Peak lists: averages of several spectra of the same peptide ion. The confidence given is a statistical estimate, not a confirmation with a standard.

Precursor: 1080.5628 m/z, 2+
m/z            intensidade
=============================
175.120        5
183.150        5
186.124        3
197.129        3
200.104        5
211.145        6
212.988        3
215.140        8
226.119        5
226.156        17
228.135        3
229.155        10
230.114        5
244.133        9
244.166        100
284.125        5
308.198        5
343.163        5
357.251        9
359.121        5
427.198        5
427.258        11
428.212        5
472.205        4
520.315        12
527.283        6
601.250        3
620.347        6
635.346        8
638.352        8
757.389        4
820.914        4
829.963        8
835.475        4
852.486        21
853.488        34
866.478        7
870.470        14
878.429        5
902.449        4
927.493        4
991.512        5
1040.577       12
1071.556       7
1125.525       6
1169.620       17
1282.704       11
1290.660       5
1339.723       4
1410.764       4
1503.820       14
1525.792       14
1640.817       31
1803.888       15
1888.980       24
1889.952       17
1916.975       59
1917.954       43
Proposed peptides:
#1 GSELDRVLGLELGADDYLPK - 0.99
Molecular formula: C95H154N24O33
Calculated monoisotopic mass: 2159.1110 Da
Bond coverage: 13 of 19
Source protein: Transcriptional regulatory protein CpxR (cpxR, P0AE88)
Protein's organism: Escherichia coli
Residues whose order the peaks leave open: G1-D5, R6-V7, P19-K20
Assignments:
183.150	int(LP-CO)
211.145	int(LP)
226.156	y2-H2O
244.166	y2
357.251	y3
359.121	int(GADD)
520.315	y4
635.346	y5
757.389	b7
820.914	b16++
829.963	y15++
870.470	b8
878.429	y8
902.449	b17++
927.493	b9
991.512	y9
1040.577	b10
1071.556	precursor-H2O++
1169.620	b11
1282.704	b12
1290.660	y12
1339.723	b13
1410.764	b14
1525.792	b15
1640.817	b16
1803.888	b17
1888.980	a18
1889.952	a18 M+1
1916.975	b18
1917.954	b18 M+1

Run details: The sample is from Escherichia coli. The data were collected using HCD fragmentation.